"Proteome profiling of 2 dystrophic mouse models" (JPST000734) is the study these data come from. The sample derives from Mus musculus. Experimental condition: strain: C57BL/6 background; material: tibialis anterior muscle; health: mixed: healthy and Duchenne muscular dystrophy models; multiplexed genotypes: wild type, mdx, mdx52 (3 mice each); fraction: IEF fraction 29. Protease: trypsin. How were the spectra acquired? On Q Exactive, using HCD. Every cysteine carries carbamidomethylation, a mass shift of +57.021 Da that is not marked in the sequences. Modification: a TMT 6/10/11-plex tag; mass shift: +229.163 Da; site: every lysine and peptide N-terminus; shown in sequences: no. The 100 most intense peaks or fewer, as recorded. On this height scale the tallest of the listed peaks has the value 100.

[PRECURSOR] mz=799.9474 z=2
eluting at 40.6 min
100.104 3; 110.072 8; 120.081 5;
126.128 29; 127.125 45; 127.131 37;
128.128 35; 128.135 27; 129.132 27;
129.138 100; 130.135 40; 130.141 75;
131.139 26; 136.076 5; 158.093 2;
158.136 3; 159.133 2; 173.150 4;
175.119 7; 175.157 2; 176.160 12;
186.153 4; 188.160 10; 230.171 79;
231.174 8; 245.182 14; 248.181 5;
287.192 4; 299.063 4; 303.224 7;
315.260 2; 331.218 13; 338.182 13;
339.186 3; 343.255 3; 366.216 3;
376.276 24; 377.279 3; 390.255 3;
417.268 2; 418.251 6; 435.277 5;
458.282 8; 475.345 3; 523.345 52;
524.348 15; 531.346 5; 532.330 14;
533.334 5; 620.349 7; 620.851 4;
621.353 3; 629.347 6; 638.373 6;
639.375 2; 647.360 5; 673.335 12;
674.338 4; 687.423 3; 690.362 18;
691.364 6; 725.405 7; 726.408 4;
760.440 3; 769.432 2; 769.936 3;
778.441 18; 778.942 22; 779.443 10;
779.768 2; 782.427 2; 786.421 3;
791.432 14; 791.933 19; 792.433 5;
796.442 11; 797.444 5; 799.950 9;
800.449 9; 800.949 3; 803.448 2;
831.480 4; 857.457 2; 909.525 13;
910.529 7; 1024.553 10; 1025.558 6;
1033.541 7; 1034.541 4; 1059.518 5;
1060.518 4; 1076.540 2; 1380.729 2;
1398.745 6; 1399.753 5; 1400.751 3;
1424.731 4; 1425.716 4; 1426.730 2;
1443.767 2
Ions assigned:
376.276  y1 +K
523.345  y2 +F
638.373  y3 +D
725.405  y4 +S
796.442  y5 +A
909.525  y6 +I
1024.553  y7 +D
331.218  b1 +T
418.251  b2 +S
690.362  b4 +R[+0.9840]D
803.448  b5 +I
1076.540  b8 +ASD
673.335  b4-NH3
786.421  b5-NH3
857.457  b6-NH3
1059.518  b8-NH3
303.224  a1
390.255  a2
791.432  prec-NH3++
799.950  prec++
120.081  imm F
230.171  cleaved tag
126.128  reporter ion
127.125  reporter ion
127.131  reporter ion
128.128  reporter ion
128.135  reporter ion
129.132  reporter ion
129.138  reporter ion
130.135  reporter ion
130.141  reporter ion
131.139  reporter ion
231.174  cleaved tag isotope
377.279  y1 isotope
524.348  y2 isotope
639.375  y3 isotope
674.338  b4-NH3 isotope
691.364  b4 isotope
726.408  y4 isotope
791.933  prec-NH3++ isotope
792.433  prec-NH3++ 2nd isotope
797.444  y5 isotope
800.449  prec++ isotope
800.949  prec++ 2nd isotope
910.529  y6 isotope
1025.558  y7 isotope
1060.518  b8-NH3 isotope
First choice: TSR[+0.9840]DIASDFK [good]
PTMs: citrullination on R3; Formula: C64[13C]8H117N15[15N]2O23; Monoisotopic mass: 1597.8717 Da; Explained intensity: 75%; Bond coverage: 9 of 9; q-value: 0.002; Residues whose order the peaks leave open: none